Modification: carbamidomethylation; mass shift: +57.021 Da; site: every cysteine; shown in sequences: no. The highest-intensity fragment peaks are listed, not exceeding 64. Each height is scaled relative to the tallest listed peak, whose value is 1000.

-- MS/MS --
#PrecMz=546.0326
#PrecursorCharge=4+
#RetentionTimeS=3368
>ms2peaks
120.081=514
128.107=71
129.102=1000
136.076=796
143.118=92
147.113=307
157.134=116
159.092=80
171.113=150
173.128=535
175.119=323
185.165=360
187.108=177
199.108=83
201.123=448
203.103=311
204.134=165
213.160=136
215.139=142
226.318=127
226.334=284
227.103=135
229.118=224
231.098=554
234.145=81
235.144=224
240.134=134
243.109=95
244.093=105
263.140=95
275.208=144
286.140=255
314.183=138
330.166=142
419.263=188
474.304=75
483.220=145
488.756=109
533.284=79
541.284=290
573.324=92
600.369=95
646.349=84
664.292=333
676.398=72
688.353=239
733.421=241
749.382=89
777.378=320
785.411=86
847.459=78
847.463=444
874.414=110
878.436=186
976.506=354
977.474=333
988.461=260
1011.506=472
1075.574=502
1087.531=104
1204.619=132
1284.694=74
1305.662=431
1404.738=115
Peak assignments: y1 +K at 147.11 | y2 +K at 275.21 | y4 +GS at 419.26 | y7 +GSL at 676.40 | y8 +G at 733.42 | y9 +N at 847.46 | y10 +E at 976.51 | y10++ at 488.76 | y11 +V at 1075.57 | y12 +E at 1204.62 | y13 +T at 1305.66 | y14 +V at 1404.74 | b6 at 664.29 | b7 +L at 777.38 | y1-H2O at 129.10 | b2-H2O at 240.13 | b5-H2O at 483.22 | a7 at 749.38 | internal GAD at 244.09 | internal VTE at 330.17 | immonium Y at 136.08
Proposed peptides:
  EKGADYLVTEVENGGSLGSKK (confident)
Chemical formula: C93H153N25O35
Theoretical neutral mass: 2180.0961 Da
Precursor error: +2.4 ppm
Bond coverage: 12 of 20
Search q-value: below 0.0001
Measured neutral mass: 2180.101 Da
Order not fixed by the main ion series: E1-Y6, G15-L17, G18-S19

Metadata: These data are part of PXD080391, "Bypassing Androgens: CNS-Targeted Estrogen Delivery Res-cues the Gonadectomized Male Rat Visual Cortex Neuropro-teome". The sample was obtained from Rattus norvegicus. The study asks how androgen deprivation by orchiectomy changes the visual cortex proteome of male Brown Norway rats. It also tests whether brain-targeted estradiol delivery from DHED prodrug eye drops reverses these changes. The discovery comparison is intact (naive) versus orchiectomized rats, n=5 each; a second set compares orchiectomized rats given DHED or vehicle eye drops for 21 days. Conditions of this sample: strain: Brown Norway; material: visual cortex. Cleavage enzyme: trypsin. Instrument for these spectra: Orbitrap Exploris 480.